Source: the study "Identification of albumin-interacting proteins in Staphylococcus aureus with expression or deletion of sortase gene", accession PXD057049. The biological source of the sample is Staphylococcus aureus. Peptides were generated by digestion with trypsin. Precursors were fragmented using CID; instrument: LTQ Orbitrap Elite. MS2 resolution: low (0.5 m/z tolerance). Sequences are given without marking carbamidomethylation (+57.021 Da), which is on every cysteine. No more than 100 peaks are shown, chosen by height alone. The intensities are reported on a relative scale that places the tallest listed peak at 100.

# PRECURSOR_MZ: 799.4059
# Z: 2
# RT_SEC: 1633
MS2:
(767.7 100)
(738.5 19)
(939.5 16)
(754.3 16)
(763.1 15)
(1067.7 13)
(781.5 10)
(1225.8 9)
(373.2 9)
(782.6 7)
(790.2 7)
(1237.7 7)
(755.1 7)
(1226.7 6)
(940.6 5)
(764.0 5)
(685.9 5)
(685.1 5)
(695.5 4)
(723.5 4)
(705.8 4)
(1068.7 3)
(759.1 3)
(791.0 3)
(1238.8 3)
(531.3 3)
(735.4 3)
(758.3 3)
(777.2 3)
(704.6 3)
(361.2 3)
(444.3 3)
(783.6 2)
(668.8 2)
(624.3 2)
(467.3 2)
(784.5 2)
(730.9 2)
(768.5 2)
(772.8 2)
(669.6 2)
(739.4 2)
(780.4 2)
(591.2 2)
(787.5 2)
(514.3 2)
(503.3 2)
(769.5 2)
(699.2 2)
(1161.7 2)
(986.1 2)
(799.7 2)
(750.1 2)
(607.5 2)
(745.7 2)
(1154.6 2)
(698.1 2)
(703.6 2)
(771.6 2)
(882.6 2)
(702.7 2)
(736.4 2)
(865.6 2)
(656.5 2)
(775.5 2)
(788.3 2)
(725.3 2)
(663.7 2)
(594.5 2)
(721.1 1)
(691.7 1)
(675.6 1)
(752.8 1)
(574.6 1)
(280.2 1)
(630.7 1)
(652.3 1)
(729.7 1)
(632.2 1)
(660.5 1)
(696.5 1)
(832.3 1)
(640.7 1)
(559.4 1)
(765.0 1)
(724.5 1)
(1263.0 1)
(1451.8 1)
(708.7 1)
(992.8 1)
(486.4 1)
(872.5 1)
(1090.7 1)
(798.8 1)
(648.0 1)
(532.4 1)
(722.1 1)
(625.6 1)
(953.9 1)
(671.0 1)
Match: M(ox)NVGIKGFGAYAPEK
Reliability: firm, 99%
Alternatives: none
Chemical formula: C72H112N18O21S; Error: +0.1 ppm; Source protein: Beta-ketoacyl-[acyl-carrier-protein] synthase III (fabH, P68795); Location: 1-15; Species: Staphylococcus aureus; Precursor neutral mass: 1596.797 Da
Peaks accounted for: 373.2 y3 +PEK | 444.3 y4 +A | 735.4 y7 +GAY | 939.5 y9 +GF | 1067.7 y10 +K | 1237.7 y12 +GI | 361.2 b3 +M(ox)NV | 531.3 b5 +GI | 1225.8 b12 | 532.4 b5 13C | 736.4 y7 13C | 940.6 y9 13C | 1068.7 y10 13C | 1226.7 b12 13C | 1238.8 y12 13C